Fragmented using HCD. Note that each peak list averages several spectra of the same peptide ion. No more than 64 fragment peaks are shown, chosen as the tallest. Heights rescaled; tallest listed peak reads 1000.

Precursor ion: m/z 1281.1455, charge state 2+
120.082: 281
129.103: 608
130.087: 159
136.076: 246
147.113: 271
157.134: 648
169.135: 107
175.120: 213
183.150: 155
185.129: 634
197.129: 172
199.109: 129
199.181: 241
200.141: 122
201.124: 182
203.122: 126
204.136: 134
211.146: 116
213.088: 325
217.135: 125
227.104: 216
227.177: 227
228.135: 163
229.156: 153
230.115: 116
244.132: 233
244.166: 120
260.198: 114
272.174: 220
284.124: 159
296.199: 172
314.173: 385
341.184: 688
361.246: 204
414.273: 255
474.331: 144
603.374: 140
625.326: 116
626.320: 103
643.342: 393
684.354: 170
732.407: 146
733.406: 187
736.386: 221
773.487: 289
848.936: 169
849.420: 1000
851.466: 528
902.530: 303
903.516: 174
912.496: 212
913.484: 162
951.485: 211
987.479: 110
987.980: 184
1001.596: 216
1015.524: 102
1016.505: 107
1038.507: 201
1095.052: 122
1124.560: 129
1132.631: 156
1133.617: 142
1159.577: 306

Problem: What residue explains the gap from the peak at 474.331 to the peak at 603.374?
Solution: Observed difference: 129.043. Matching residue: glutamate (E). Residue mass: 129.043.

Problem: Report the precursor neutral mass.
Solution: 2560.276 Da. Working: subtract the proton mass 1.00728 from the m/z, then multiply by 2.

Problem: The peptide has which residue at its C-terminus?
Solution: The residue is lysine (K).

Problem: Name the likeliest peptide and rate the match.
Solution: ALEVADKANPDM(+15.99)SAMVEGIELTLK
Posterior probability: 0.85
Alternative assignments: ALEVADKANPDMSAM(+15.99)VEGIELTLK (prob. 0.10)

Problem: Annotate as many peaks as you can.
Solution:
- a2, 157.134
- b2, 185.129
- y1-H2O, 129.103
- b3, 314.173
- y8, 902.530
- y7, 773.487
- y1, 147.113
- y9, 1001.596
- y3, 361.246
- y1-NH3, 130.087
- y10, 1132.631
- y4, 474.331
- y10 isotope, 1133.617
- y5, 603.374
- b11, 1124.560
- y2, 260.198

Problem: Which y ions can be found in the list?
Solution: y1, y2, y3, y4, y5, y7, y8, y9 and y10.

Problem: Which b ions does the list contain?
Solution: b2, b3 and b11.

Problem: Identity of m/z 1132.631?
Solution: The ion y10 accounts for m/z 1132.631: the last 10 residues (MVEGIELTLK), charge 1+.

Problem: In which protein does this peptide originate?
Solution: Protein GrpE (grpE, P09372), residues 105 to 128.